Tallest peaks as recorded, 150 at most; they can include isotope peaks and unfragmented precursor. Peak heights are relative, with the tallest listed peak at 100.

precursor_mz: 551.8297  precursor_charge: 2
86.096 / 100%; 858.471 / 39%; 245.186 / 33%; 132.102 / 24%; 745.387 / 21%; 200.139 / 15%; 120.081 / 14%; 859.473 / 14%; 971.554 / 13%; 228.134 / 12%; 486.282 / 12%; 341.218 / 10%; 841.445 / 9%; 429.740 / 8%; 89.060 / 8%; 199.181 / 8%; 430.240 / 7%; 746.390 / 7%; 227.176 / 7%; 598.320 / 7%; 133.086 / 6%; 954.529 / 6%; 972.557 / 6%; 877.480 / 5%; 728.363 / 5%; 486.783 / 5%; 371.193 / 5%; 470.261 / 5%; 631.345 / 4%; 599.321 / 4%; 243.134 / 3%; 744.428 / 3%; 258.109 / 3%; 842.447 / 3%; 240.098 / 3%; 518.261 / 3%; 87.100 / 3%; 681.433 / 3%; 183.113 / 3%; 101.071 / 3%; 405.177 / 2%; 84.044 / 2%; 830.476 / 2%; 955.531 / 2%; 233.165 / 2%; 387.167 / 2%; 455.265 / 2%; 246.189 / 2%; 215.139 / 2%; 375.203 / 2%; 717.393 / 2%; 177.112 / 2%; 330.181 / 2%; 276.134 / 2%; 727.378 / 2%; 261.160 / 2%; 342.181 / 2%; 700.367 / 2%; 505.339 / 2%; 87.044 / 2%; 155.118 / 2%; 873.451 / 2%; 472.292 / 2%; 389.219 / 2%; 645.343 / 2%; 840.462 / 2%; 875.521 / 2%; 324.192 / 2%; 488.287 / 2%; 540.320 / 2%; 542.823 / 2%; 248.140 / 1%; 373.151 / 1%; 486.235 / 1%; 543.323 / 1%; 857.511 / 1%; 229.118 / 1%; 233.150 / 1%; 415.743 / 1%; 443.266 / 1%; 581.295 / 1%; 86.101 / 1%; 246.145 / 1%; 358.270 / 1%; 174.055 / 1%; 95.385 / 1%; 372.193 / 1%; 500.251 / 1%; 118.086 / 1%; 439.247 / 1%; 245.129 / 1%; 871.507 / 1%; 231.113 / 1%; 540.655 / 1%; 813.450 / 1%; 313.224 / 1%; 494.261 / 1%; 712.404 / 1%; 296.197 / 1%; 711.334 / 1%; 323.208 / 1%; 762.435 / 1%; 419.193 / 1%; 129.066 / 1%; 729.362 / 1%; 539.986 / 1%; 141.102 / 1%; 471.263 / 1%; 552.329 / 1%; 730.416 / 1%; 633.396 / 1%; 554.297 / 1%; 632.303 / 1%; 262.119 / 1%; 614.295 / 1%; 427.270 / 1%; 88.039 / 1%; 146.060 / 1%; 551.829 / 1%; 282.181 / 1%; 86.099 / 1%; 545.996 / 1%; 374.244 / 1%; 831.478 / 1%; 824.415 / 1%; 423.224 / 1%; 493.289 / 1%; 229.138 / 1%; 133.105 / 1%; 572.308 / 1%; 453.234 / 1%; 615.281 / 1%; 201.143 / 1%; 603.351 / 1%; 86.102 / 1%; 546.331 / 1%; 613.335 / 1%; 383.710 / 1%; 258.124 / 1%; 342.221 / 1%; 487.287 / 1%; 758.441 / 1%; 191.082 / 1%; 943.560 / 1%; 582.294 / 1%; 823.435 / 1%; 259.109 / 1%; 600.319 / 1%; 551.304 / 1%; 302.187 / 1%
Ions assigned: imm(E-H2O) at 84.044; imm(L/I) at 86.096; imm(Q) at 101.071; imm(F) at 120.081; y1 at 132.102; y1+i at 133.105; a2 at 200.139; a2+i at 201.143; int LE-CO at 215.139; y2-H2O at 227.176; b2 at 228.134; b2+i at 229.138; int FI-CO at 233.165; int EQ-H2O at 240.098; int LE at 243.134; y2 at 245.186; y2+i at 246.189; int QF-CO at 248.140; int EQ at 258.109; int FI at 261.160; int QF at 276.134; a3 at 313.224; b3-H2O at 323.208; b3-NH3 at 324.192; b3 at 341.218; b3+i at 342.221; y3 at 358.270; int LEQ at 371.193; int LEQ+i at 372.193; int FIL at 374.244; int EQF-H2O at 387.167; int QFI at 389.219; int EQF at 405.177; b4-NH3 at 453.234; b4 at 470.261; b4+i at 471.263; y4 at 505.339; int LEQF at 518.261; precursor-H2O^2 at 542.823; precursor-H2O^2+i at 543.323; precursor^2 at 551.829; precursor^2+i at 552.329; b5-NH3 at 581.295; b5-NH3+i at 582.294; b5 at 598.320; b5+i at 599.321; b5+2i at 600.319; y5 at 633.396; a6 at 717.393; b6-H2O at 727.378; b6-NH3 at 728.363; b6-NH3+i at 729.362; y6-H2O at 744.428; b6 at 745.387; b6+i at 746.390; y6 at 762.435; a7 at 830.476; a7+i at 831.478; b7-H2O at 840.462; b7-NH3 at 841.445; b7-NH3+i at 842.447; y7-H2O at 857.511; b7 at 858.471; b7+i at 859.473; y7 at 875.521; a8 at 943.560; b8-NH3 at 954.529; b8-NH3+i at 955.531; b8 at 971.554; b8+i at 972.557
Rank 1: NLLEQFILL
Chance of being right: 0.99
Mods: none; Molecular formula: C53H87N11O14; Calculated mass: 1101.6434 Da; Intensity explained: 74%; Bond coverage: 7 of 8; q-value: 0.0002; Source protein: COP9 signalosome complex subunit 7b (COPS7B, Q9H9Q2); Protein positions: 10-18; Organism: Homo sapiens; Stretches of unproven order: N1-L2

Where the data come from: Organism: Homo sapiens. No protease was added before measurement. Instrument used: Orbitrap Fusion. Fragmentation used: HCD.